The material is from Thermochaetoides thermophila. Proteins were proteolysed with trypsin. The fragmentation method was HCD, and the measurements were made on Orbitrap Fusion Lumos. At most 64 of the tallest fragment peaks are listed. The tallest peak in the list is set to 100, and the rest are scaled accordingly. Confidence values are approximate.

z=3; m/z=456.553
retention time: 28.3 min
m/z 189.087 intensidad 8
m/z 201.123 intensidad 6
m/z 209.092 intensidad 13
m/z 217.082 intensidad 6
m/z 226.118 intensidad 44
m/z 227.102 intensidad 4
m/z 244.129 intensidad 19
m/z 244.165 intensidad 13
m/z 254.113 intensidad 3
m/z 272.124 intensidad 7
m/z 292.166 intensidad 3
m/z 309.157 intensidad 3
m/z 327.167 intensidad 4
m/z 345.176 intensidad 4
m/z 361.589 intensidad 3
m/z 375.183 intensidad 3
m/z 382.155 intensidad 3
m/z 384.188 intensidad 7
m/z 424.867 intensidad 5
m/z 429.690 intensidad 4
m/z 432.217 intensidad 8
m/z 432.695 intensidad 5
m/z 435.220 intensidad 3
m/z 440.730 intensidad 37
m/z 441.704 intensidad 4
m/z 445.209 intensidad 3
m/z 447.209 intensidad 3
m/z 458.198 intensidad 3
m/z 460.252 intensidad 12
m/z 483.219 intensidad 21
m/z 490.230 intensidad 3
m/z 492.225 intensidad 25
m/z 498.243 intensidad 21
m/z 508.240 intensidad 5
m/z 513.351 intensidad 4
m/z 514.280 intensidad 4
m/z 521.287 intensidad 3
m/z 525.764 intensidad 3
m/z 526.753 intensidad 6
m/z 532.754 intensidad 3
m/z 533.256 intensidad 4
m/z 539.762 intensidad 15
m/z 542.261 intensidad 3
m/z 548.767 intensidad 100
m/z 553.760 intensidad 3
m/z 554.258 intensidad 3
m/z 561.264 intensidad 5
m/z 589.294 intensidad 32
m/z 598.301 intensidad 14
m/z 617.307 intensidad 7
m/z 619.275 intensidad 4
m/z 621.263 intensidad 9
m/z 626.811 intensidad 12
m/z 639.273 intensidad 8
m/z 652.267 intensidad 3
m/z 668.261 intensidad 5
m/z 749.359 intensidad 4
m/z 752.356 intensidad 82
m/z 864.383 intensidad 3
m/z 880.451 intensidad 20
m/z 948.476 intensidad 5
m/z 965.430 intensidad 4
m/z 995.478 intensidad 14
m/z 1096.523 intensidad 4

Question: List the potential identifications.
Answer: DGVTDKYERGDI
Confidence: 99%

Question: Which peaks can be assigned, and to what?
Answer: {"int. TD-CO": 189.087, "int. VT": 201.123, "int. TD": 217.082, "a3": 244.129, "b3-H2O": 254.113, "b3": 272.124, "int. KY": 292.166, "int. TDK-H2O": 327.167, "int. TDK": 345.176, "y7-NH3^2+": 432.217, "y7^2+": 440.730, "int. ERGD": 458.198, "y4": 460.252, "y8^2+": 498.243, "int. TDKY": 508.240, "b9^2+": 532.754, "b9^2+ isotope": 533.256, "y9-H2O^2+": 539.762, "y9^2+": 548.767, "b10^2+": 561.264, "y5": 589.294, "y10^2+": 598.301, "y11^2+": 626.811, "y6": 752.356, "y7": 880.451, "y8": 995.478, "y9": 1096.523}

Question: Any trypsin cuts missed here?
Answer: Total missed: 2 (after K6 and R9).

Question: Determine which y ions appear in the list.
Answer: y4, y5, y6, y7, y8, y9, y10 and y11.